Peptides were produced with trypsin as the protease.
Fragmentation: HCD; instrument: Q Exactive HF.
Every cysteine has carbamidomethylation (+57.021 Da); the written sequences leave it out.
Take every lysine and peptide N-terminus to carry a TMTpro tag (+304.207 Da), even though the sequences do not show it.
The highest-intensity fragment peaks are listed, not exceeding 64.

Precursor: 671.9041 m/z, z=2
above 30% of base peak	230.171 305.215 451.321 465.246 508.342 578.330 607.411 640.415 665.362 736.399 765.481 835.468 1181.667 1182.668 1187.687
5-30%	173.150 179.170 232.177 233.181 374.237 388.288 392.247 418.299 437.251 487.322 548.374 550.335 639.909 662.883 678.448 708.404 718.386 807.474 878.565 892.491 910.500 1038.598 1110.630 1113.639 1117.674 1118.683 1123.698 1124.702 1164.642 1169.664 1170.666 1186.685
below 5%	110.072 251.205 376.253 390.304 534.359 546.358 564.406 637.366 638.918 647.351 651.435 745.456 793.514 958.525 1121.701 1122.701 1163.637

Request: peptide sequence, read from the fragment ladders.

The neutral mass calculated from the precursor m/z 671.9041 and charge 2+ is 1341.794 Da.

y series, C-terminal residue first, counted from water plus a proton (19.018):
y1 451.321: +432.303 = K(+304.21)
y2 508.342: +57.021 = G
y3 607.411: +99.069 = V
y4 678.448: +71.037 = A
y5 765.481: +87.033 = S
y6 878.565: +113.084 = L/I
MH+ - last y ion: 464.24 = C(+57.02) with the terminal +304.21

In the b series, reading runs from the N-terminus and begins at a proton (1.007):
b1 465.246: +464.239 = C(+57.02) with the terminal +304.21
b2 578.330: +113.084 = L/I
b3 665.362: +87.032 = S
b4 736.399: +71.037 = A
b5 835.468: +99.069 = V
b6 892.491: +57.023 = G
Delta (MH+ - H2O - last b): 432.30 = K(+304.21)

The peptide CISAVGK is the match, with a theoretical mass of 1341.794 Da. Telling L from I takes more than these masses.

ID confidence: confident, 99%
Peak labels:
508.342	y2
465.246	b1
736.399	b4
835.468	b5
451.321	y1
765.481	y5
665.362	b3
305.215	cleaved tag
607.411	y3
578.330	b2
678.448	y4
878.565	y6
550.335	a2
892.491	b6
437.251	a1
718.386	b4-H2O
708.404	a4
807.474	a5
374.237	y5-H2O²⁺
647.351	b3-H2O
637.366	a3